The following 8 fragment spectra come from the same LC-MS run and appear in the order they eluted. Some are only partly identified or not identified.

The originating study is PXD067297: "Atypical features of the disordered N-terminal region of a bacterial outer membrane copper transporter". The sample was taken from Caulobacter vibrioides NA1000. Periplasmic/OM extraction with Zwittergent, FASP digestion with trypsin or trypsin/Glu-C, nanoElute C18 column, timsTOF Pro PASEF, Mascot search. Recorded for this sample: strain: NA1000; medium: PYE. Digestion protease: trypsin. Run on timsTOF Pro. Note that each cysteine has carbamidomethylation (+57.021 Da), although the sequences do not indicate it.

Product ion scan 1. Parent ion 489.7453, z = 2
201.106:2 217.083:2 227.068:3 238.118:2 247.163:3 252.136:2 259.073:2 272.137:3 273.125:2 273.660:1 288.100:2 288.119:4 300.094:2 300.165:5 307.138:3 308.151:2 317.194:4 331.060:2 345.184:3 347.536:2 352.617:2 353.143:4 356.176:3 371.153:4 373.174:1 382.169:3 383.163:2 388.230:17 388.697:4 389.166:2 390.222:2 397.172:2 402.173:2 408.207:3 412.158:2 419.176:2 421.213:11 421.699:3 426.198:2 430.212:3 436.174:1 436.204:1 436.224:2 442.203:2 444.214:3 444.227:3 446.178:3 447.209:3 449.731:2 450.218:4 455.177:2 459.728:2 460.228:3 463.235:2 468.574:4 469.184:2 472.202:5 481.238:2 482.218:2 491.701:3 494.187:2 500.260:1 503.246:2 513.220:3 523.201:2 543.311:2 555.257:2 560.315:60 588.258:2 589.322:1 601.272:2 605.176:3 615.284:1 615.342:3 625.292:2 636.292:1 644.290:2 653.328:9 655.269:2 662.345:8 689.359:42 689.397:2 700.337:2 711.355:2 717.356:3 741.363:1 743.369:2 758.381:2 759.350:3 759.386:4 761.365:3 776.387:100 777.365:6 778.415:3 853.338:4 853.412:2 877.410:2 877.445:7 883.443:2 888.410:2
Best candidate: TTSEATAAAR (almost certain)
Calculated monoisotopic mass: 977.4778 Da
Intensity explained: 57%
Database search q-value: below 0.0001
Protein: Chromosome partition protein Smc (smc, B8GZ28)
Order taken from the database: A5-T6, A8-R10
Labelled peaks: 217.083: int. SE, 288.119: int. SEA, 300.165: y3-NH3, 317.194: y3, 345.184: y7++, 373.174: int. EATA, 388.230: y4, 388.697: y8++, 389.166: int. TSEA, 419.176: b4, 430.212: y9-H2O++, 472.202: b5-H2O, 481.238: precursor-NH3++, 560.315: y6, 644.290: b7-H2O, 689.359: y7, 758.381: y8-H2O, 759.350: y8-NH3, 776.387: y8, 877.445: y9

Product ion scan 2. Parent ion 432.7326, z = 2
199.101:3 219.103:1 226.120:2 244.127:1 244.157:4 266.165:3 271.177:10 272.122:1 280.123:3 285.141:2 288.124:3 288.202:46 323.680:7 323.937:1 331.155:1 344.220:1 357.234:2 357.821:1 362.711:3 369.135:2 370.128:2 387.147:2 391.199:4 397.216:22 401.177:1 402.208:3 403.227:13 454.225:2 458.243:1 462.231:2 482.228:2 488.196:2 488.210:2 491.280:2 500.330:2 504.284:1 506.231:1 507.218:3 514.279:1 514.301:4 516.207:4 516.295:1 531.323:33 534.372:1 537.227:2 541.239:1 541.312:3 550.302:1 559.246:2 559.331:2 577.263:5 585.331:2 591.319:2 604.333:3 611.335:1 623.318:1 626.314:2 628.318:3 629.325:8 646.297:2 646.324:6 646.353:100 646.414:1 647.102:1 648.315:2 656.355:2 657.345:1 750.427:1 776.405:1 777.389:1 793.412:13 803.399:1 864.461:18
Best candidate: AFDKDLR (almost certain)
Calculated monoisotopic mass: 863.4501 Da
Intensity explained: 74%
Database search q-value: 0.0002
Protein: Cell elongation specific D,D-transpeptidase (CCNA_01615, A0A0H3C8J0)
Order taken from the database: L6-R7
Labelled peaks: 244.127: int. DK, 266.165: y4++, 271.177: y2-NH3, 288.202: y2, 323.680: y5++, 391.199: int. FDK, 397.216: y6++, 403.227: y3, 462.231: b4, 514.301: y4-NH3, 531.323: y4, 559.246: b5-H2O, 577.263: b5, 629.325: y5-NH3, 646.353: y5, 776.405: y6-NH3, 793.412: y6, 864.461: precursor

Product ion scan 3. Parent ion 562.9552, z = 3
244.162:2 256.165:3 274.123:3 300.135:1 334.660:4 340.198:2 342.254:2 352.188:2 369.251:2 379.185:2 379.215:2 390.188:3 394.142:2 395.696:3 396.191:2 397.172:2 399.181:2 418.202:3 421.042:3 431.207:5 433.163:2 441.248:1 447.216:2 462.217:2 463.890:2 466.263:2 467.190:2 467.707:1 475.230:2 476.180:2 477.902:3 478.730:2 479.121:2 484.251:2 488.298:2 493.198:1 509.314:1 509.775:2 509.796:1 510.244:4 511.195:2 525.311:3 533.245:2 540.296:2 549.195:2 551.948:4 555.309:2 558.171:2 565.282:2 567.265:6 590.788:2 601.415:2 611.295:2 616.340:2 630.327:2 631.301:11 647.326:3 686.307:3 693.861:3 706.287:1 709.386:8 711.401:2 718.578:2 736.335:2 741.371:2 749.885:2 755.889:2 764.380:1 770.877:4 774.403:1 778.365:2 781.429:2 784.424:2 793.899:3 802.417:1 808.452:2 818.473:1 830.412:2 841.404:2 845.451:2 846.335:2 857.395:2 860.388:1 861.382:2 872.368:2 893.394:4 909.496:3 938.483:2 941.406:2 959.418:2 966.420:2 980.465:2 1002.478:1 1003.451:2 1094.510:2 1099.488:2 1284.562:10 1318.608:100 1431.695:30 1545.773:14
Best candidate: AALIGQNAASGRSEGER (about even); AALLGQNAASGRSEGER (less likely)
I/L variants: identical fragment masses.
Labelled peaks under the best match: 256.165: b3, 369.251: b4, 395.696: y7++, 477.902: y14+++, 510.244: y10++, 567.265: y11++, 631.301: y12++, 764.380: y15-NH3++, 860.388: y8-NH3, 1002.478: y10-NH3, 1318.608: y13, 1431.695: y14

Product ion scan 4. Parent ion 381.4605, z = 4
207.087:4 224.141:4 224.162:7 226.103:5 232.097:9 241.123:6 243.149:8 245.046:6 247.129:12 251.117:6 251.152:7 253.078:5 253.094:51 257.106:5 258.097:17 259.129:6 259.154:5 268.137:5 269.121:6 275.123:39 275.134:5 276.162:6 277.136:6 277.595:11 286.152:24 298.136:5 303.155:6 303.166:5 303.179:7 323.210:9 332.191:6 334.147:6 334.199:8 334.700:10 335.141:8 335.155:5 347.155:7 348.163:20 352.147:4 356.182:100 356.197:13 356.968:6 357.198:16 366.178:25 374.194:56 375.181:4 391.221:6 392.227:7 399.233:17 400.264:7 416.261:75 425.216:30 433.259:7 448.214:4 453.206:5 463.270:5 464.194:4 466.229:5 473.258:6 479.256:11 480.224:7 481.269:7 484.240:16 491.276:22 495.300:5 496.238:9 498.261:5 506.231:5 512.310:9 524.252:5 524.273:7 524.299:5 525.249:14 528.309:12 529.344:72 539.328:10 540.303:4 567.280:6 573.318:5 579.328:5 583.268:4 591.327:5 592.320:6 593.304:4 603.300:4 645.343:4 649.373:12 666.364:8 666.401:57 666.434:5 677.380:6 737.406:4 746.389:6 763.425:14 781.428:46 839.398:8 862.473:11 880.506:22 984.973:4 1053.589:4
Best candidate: HHVPATVDHIIQR (almost certain)
Calculated monoisotopic mass: 1521.8164 Da
Intensity explained: 57%
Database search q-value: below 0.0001
Protein: Probable glycine dehydrogenase (decarboxylating) subunit 1 (gcvPA, B8H4V4)
Order taken from the database: P4-A5, Q12-R13
Labelled peaks: 247.129: a2, 251.152: int. HI, 253.094: int. DH, 275.123: b2, 286.152: y2-NH3, 303.179: y2, 356.182: b3-H2O, 366.178: int. DHI, 374.194: b3, 391.221: y6++, 399.233: y3-NH3, 416.261: y3, 453.206: int. TVDH, 484.240: int. PATVD, 491.276: y8++, 512.310: y4-NH3, 524.273: b5-H2O, 529.344: y4, 649.373: y5-NH3, 666.401: y5, 763.425: y6-H2O, 781.428: y6, 862.473: y7-H2O, 880.506: y7

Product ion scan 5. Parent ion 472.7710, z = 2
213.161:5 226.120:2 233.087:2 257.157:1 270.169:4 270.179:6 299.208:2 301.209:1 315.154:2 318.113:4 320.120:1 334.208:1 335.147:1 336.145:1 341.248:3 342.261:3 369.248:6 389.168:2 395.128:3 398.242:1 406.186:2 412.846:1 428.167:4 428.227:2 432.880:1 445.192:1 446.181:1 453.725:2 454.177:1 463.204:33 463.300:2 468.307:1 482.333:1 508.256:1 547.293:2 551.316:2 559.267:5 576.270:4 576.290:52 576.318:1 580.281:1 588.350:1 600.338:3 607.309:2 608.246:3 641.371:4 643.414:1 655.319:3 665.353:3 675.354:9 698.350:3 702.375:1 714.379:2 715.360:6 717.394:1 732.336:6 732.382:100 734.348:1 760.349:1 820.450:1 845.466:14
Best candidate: VLGVIGACR (almost certain)
Calculated monoisotopic mass: 943.5273 Da
Intensity explained: 72%
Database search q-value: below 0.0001
Protein: Pilus assembly ATPase CpaF (cpaF, A0A0H3CDS2)
Order taken from the database: C8-R9
Labelled peaks: 213.161: b2, 270.179: b3, 335.147: y2, 369.248: b4, 389.168: y3-NH3, 406.186: y3, 446.181: y4-NH3, 463.204: y4, 482.333: b5, 559.267: y5-NH3, 576.290: y5, 675.354: y6, 715.360: y7-NH3, 732.382: y7, 845.466: y8

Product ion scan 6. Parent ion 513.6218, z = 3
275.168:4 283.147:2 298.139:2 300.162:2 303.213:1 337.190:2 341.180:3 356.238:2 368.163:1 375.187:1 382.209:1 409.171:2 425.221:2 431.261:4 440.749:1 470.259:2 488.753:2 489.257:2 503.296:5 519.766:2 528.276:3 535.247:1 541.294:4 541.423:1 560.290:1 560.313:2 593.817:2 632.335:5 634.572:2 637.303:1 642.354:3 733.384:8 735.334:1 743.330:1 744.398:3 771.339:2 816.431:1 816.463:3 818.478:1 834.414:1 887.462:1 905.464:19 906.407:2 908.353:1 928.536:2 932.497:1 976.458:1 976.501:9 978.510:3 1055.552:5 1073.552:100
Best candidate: AALPIPAATTEAEKR (almost certain)
Calculated monoisotopic mass: 1537.8464 Da
Intensity explained: 71%
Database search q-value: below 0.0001
Protein: Alkaline phosphatase (CCNA_02545, A0A0H3CCE1)
Order taken from the database: A1-L3, A8-T9, A12-E13, K14-R15
Labelled peaks: 303.213: y2, 341.180: int. PAAT, 488.753: y9++, 503.296: y4, 528.276: y10-H2O++, 593.817: y11++, 632.335: y5, 642.354: y12++, 733.384: y6, 816.431: y7-H2O, 887.462: y8-H2O, 905.464: y8, 976.501: y9, 1055.552: y10-H2O, 1073.552: y10

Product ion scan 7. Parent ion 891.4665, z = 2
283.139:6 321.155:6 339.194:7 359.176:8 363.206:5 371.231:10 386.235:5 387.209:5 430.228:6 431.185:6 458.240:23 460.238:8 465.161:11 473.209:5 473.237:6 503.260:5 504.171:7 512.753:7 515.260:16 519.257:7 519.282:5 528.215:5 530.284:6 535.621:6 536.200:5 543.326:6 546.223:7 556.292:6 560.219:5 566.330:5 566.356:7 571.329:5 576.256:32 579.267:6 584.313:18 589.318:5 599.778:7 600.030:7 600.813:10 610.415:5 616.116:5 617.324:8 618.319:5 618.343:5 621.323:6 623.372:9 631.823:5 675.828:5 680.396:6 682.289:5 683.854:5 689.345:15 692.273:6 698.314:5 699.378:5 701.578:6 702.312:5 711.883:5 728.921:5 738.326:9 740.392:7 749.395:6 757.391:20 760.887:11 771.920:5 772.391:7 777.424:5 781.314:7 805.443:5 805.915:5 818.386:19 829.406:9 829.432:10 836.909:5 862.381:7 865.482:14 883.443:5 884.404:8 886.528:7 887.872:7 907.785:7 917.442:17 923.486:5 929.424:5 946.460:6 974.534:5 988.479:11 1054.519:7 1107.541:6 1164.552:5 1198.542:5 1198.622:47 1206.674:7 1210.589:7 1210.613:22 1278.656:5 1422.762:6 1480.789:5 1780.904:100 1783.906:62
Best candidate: GLDIANPIAVEIGPSCR (highly likely)
Calculated monoisotopic mass: 1780.9142 Da
Intensity explained: 22%
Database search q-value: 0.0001
Protein: MerR-family transcriptional regulator (CCNA_01840, A0A0H3C8X6)
Order taken from the database: G1-N6, P7-I8, G13-R17
Labelled peaks: 283.139: int. ANP, 576.256: y5, 584.313: b6, 683.854: y13-NH3++, 689.345: y6, 740.392: y14-NH3++, 777.424: b8-NH3, 818.386: y7, 865.482: b9, 917.442: y8, 988.479: y9, 1198.622: y11, 1206.674: b12

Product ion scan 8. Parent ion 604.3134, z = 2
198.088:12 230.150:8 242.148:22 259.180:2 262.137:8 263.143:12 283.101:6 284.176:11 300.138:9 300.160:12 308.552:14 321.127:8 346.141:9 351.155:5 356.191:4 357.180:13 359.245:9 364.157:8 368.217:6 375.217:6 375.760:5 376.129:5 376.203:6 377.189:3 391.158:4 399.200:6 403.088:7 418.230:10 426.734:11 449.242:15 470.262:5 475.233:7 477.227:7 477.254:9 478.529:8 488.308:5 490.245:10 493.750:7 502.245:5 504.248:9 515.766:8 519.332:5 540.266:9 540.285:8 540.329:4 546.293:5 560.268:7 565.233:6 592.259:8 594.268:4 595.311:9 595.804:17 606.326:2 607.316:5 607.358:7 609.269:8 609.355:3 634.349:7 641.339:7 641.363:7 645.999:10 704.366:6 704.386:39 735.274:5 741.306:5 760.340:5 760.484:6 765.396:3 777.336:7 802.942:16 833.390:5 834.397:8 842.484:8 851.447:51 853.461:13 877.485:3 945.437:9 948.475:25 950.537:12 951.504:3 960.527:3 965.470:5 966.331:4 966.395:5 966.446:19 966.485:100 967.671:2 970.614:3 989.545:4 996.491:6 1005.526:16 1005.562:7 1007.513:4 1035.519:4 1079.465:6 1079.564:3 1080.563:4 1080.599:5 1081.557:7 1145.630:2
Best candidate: GALDFTDLIDK (almost certain)
Calculated monoisotopic mass: 1206.6132 Da
Intensity explained: 36%
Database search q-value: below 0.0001
Protein: DNA 3'-5' helicase (addA, A0A0H3CCR6)
Order taken from the database: G1-A2, T6-D7, D10-K11
Labelled peaks: 242.148: b3, 262.137: y2, 357.180: b4, 375.217: y3, 475.233: y8-NH3++, 488.308: y4, 504.248: b5, 540.285: y9++, 595.311: precursor-H2O++, 595.804: precursor-NH3++, 704.386: y6, 833.390: b8, 851.447: y7, 948.475: y8-H2O, 966.485: y8, 1079.564: y9